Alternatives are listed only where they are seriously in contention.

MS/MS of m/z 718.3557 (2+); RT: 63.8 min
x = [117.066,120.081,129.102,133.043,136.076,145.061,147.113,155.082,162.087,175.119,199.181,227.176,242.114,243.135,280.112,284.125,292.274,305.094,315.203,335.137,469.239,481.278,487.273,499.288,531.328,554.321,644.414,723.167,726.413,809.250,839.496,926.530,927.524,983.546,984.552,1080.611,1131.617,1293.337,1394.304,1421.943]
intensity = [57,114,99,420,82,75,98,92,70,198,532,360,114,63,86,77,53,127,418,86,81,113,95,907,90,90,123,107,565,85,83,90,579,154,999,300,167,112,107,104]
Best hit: SGC(+57.02)FGPGELALATR
Conf.: high
PTMs: carbamidomethylation on C3
Monoisotopic mass: 1434.6925 Da
Precursor mass error: +3.0 ppm
Intensity explained: 37%
Bonds covered: 7 of 13
Species: Mus musculus
Observed mass: 1434.697 Da
Residues the ladder does not order: S1-G2, P6-E8, A10-T13
Ions assigned:
- y10, 984.552
- y9, 927.524
- imm. C(cam), 133.043
- y1, 175.119
- y11, 1131.617
- b3, 305.094
- y6, 644.414
- imm. F, 120.081
- y5, 531.328
- PGE internal, 284.125
- b2, 145.061
- a2, 117.066
Probably co-isolated: LLEPGSLGGIPSPAK (2+, m/z 718.41): y1 147.113, b2 227.176, y3 315.203, y5 499.288, y8 726.413, y9 839.496, y10 926.530, y12 1080.611

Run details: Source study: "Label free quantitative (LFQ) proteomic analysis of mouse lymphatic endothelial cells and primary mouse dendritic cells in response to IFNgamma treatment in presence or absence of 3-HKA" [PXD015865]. The sample was obtained from Mus musculus. Cell lysates separated by 1D SDS-PAGE, 8 gel bands per lane, in-gel reduction, alkylation and trypsin/Lys-C/GluC digestion, C18 desalting; nanoLC 120 min gradient, Q Exactive HF, DDA, positive mode. Conditions of this sample: extract: total cell lysate, 1D gel bands. Enzymatic digestion was performed using trypsin.